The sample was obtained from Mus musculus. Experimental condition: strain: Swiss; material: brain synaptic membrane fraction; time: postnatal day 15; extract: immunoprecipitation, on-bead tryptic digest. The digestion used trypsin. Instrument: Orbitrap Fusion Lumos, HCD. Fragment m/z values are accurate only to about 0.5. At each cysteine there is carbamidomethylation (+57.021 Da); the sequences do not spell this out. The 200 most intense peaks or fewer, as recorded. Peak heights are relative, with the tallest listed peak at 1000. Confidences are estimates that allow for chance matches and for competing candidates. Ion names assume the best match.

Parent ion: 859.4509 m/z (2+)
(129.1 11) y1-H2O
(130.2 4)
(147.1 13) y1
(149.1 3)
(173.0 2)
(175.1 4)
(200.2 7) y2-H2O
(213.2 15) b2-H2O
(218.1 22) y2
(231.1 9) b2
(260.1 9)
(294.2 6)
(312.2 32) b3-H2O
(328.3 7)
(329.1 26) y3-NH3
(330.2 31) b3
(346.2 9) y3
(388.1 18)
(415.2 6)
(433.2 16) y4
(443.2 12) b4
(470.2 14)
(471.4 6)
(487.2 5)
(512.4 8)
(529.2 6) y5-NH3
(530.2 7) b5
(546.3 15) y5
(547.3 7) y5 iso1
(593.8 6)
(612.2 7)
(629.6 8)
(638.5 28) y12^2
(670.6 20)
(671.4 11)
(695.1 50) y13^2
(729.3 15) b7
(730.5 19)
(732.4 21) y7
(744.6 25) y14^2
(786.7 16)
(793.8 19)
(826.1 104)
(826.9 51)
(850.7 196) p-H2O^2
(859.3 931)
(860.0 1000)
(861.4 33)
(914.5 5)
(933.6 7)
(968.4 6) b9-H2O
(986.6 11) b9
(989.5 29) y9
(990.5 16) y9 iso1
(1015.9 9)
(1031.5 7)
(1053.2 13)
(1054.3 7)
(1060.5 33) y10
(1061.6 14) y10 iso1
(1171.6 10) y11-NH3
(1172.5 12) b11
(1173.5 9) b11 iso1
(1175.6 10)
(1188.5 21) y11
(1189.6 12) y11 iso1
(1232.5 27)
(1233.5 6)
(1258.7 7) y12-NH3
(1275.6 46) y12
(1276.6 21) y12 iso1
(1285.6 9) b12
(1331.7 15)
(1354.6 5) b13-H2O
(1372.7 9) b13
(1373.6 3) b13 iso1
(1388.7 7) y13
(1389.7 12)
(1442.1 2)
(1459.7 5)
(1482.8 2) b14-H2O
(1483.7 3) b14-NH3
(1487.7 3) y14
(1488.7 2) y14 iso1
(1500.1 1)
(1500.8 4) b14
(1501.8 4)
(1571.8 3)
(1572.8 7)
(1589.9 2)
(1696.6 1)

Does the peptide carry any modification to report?
No, none to report.

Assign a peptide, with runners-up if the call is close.
1) ETVLSQAKEGELSQAK	0.99

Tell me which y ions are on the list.
y1, y2, y3, y4, y5, y7, y9, y10, y11, y12, y13 and y14.

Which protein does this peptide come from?
A-kinase anchor protein 5 (Akap5, D3YVF0), residues 361 to 376.